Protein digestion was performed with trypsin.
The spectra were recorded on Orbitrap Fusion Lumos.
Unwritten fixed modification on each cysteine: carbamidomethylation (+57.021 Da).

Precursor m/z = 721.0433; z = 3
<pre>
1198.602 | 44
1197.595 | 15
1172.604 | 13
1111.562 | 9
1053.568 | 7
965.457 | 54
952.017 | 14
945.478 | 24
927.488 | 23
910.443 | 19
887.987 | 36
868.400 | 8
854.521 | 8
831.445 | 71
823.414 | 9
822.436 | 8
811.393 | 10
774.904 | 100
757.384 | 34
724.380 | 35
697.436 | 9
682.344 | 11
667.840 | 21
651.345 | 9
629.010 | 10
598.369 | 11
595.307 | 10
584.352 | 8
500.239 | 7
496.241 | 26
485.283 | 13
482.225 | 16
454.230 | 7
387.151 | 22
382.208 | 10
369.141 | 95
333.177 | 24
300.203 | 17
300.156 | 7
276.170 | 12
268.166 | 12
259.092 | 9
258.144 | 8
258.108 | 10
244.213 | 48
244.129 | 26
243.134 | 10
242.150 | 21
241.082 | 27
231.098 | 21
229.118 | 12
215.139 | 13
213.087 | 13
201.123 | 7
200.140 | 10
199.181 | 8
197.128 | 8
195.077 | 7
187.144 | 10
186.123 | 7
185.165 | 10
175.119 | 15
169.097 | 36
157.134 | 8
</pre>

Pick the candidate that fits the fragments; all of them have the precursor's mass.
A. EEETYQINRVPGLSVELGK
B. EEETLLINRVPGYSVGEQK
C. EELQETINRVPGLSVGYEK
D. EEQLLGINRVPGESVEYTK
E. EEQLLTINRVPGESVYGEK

Select E (EEQLLTINRVPGESVYGEK).

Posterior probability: 99%
Peak annotations:
187.144	internal LT-CO
197.128	internal VP
215.139	internal LT
231.098	a2+
241.082	b2-H2O+
242.150	internal QL
258.108	internal EQ
258.144	y2-H2O+
259.092	b2+
333.177	y3+
369.141	b3-H2O+
387.151	b3+
482.225	b4-H2O+
485.283	internal TINR
496.241	y4+
500.239	b4+
595.307	y5+
667.840	y12++
682.344	y6+
724.380	y13++
774.904	y14++
822.436	y15-H2O++
831.445	y15++
868.400	y8+
887.987	y16++
952.017	y17++
965.457	y9+